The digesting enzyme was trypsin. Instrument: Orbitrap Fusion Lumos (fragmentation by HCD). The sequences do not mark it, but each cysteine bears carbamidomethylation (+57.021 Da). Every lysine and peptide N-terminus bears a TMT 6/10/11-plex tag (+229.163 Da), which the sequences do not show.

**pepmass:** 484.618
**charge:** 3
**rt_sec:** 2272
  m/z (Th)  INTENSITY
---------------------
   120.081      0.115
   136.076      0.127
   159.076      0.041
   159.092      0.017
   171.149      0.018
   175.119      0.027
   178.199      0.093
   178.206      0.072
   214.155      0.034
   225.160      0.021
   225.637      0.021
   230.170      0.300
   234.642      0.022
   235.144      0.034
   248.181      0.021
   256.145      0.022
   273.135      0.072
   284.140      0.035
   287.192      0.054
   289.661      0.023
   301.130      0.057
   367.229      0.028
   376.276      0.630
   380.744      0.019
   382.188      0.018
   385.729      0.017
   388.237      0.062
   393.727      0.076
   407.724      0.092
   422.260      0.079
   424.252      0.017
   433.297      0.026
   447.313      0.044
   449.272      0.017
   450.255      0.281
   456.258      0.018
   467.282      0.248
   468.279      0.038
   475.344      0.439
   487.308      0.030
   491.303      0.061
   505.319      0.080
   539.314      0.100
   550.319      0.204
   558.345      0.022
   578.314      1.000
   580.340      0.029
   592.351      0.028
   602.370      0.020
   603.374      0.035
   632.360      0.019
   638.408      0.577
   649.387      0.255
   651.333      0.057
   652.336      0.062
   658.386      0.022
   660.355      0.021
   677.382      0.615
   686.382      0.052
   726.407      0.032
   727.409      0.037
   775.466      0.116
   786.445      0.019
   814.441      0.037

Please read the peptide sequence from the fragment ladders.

A precursor at m/z 484.618 with charge 3+ means a neutral mass of 1450.832 Da.

In the y series, reading runs from the C-terminus and begins at water plus a proton (19.018):
y1 376.276: +357.258 = K(+229.16)
y2 475.344: +99.068 = V
y3 638.408: +163.064 = Y
y4 775.466: +137.058 = H
From the last y ion to the whole peptide (MH+): 676.37 = a gap (residues unknown)

b ions in order from the N-terminus, measured from a proton (1.007):
b1 287.192: +286.185 = G with the terminal +229.16
b2 450.255: +163.063 = Y
b3 578.314: +128.059 = Q
b4 677.382: +99.068 = V
b5 814.441: +137.059 = H
The gap from the last b ion to the whole peptide (MH+, less water) is 619.39, which corresponds to a gap (residues unknown)

We match the spectrum to GYQVHYVK, calculated mass 1450.834 Da.

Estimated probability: 99%
Fragment assignments: 376.276 = y(1) | 475.344 = y(2) | 638.408 = y(3) | 775.466 = y(4) | 388.237 = y(4)++ | 287.192 = b(1) | 450.255 = b(2) | 578.314 = b(3) | 677.382 = b(4) | 814.441 = b(5) | 407.724 = b(5)++ | 660.355 = b(4)-NH3 | 422.260 = a(2) | 550.319 = a(3) | 649.387 = a(4) | 786.445 = a(5) | 273.135 = internal HY-CO | 301.130 = internal HY | 136.076 = immonium Y | 230.170 = tag ion